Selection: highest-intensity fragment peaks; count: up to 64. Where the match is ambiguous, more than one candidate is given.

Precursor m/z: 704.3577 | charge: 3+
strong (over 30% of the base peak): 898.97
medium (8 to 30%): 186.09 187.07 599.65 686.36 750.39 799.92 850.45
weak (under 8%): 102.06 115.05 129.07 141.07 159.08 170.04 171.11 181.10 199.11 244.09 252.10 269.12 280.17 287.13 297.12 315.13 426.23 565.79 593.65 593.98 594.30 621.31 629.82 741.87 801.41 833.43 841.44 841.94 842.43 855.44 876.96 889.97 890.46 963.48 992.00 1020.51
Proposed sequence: AGGEPTVQLQGSGRGGRNQEL
Certainty: 99%
Modified residues: none
Chemical formula: C85H143N31O32
Explained intensity: 83%
Backbone bonds with an ion: 10 of 20
Measured neutral mass: 2110.051 Da
Residues whose order the peaks leave open: G11-L21
Marked peaks: 898.97 y17++, 750.39 y14++, 799.92 y15++, 850.45 y16++, 686.36 y13++, 186.09 b3, 187.07 int GE, 890.46 y17-NH3++, 287.13 a4, 315.13 b4, 629.82 y12++, 244.09 int GGE, 565.79 y11++, 889.97 y17-H2O++, 992.00 y19++, 741.87 y14-NH3++, 129.07 b2, 199.11 int PT, 171.11 int PT-CO, 1020.51 y20++, 102.06 imm(E), 426.23 int PTVQ, 841.94 y16-NH3++, 181.10 int PT-H2O, 159.08 int GE-CO, 841.44 y16-H2O++, 115.05 int GG, 297.12 b4-H2O, 621.31 y12-NH3++

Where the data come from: Experimental condition: run type: standard. Fragmentation: HCD. Origin: chemical peptide synthesis.